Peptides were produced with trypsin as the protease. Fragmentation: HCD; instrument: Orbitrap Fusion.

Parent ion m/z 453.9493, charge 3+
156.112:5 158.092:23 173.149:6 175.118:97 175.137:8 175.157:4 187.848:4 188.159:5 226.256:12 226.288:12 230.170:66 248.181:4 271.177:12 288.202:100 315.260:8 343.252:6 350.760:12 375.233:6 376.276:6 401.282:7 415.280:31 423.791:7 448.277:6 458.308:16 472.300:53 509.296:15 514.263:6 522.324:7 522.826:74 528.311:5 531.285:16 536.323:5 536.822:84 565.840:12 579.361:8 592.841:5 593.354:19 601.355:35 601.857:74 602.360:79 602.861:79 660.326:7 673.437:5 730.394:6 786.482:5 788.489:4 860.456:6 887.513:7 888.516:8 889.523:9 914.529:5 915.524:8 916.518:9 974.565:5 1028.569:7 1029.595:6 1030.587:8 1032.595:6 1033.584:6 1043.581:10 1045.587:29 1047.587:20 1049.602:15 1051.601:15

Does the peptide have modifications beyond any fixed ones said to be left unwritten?
Yes, a TMT 6/10/11-plex tag on the N-terminus and a TMT 6/10/11-plex tag on K2.

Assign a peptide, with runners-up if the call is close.
[+229.1629]-IK[+229.1629]ENELR
Estimated probability: 99%

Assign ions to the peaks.
158.092 [y1-NH3] | 175.118 [y1] | 230.170 [cleaved tag] | 271.177 [y2-NH3] | 288.202 [y2] | 315.260 [a1] | 343.252 [b1] | 350.760 [b2++] | 415.280 [b3++] | 448.277 [prec-NH3+++] | 472.300 [b4++] | 509.296 [y6++] | 514.263 [y4-NH3] | 528.311 [b5-NH3++] | 531.285 [y4] | 536.822 [b5++] | 660.326 [y5] | 730.394 [int(K[+229.1629]ENE)]

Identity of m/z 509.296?
At m/z 509.296: y6++, corresponding to the last 6 residues (KENELR), charge 2+.

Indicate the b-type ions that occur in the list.
b1, b2, b3, b4 and b5.